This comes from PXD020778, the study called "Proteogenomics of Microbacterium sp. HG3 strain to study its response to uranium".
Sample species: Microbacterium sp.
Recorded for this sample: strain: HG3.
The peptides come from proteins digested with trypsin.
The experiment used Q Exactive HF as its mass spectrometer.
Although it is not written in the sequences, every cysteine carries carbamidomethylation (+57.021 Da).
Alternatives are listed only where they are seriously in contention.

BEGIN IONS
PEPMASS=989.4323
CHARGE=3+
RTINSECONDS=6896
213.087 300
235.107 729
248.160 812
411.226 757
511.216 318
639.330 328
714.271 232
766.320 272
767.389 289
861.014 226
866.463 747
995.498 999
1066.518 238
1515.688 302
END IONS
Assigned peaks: {"248.160": "y2", "411.226": "y3", "639.330": "y5", "767.389": "y6", "866.463": "y7", "995.498": "y8", "1515.688": "y13", "766.320": "b7", "235.107": "a2", "213.087": "int PD"}
Top hit: DFGNFANPDYYFGYDNAEVQDLYTK
Reliability: 90%
Other possibilities: none close
PTMs: none | Formula: C137H180N30O45 | Calculated monoisotopic mass: 2965.2719 Da | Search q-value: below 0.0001